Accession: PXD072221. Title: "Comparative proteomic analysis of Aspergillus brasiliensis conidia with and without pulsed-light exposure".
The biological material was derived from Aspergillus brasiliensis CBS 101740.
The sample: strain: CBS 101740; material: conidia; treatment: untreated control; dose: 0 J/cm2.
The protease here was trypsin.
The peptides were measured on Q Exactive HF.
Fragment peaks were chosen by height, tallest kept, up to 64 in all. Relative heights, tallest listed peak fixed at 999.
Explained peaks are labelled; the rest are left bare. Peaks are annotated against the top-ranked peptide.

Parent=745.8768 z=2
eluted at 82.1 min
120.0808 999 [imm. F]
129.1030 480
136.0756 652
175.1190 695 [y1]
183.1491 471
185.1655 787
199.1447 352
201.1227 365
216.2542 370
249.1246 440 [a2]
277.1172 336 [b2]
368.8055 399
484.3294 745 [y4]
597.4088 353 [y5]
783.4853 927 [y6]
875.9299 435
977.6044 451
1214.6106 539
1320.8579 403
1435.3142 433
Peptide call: EFMDNAWLPIVR - fairly high, 90%
Mods: none
Molecular formula: C69H103N17O18S
Matched intensity: 42%
Bonds covered: 5 of 11
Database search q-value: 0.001
Protein: SnoaL-like domain-containing protein (ASPBRDRAFT_661978, A0A1L9U6G6)
Position in protein: 53-64
Precursor neutral mass: 1489.739 Da